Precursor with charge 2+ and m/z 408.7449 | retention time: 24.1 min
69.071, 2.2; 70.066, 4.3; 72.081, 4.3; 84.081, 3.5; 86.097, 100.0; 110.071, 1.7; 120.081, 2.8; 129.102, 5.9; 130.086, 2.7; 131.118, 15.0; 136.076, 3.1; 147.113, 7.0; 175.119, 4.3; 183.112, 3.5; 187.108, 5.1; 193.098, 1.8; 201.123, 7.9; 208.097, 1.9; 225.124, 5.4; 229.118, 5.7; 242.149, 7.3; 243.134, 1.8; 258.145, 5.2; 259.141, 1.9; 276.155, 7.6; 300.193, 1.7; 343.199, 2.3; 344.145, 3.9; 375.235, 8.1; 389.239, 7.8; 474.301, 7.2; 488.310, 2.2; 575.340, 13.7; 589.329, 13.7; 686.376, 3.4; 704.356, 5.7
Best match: LQSVIEK (confidence 0.95); else LQSVLEK (confidence 0.05)
Modified residues: none
Elemental formula: C36H65N9O12
Calculated monoisotopic mass: 815.4753 Da
Backbone bonds with an ion: 5 of 6
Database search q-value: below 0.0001
Residues the ladder does not order: L1-Q2
Ions assigned, assuming the first:
| m/z | ion |
|---|---|
| 72.08 | imm. V |
| 84.08 | imm. K-NH3 |
| 86.10 | imm. L/I |
| 129.10 | y1-H2O |
| 130.09 | y1-NH3 |
| 147.11 | y1 |
| 187.11 | internal-SV |
| 225.12 | b2-NH3 |
| 242.15 | b2 |
| 243.13 | internal-IE |
| 258.15 | y2-H2O |
| 276.16 | y2 |
| 300.19 | internal-SVI |
| 343.20 | y6-H2O(2+) |
| 389.24 | y3 |
| 488.31 | y4 |
| 575.34 | y5 |
| 686.38 | y6-NH3 |
Apparently also in the isolation window: IDDVVTR [z=2] - y1 175.12, b2 229.12, b3 344.15, y3 375.24, y4 474.30, y5 589.33, y6 704.36

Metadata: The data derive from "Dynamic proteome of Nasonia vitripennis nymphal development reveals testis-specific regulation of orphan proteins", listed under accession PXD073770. Taxon: Nasonia vitripennis. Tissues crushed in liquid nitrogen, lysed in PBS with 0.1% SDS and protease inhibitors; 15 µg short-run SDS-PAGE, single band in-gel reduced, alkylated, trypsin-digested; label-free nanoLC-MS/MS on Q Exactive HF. The proteins had been digested by trypsin. Instrument | Q Exactive HF.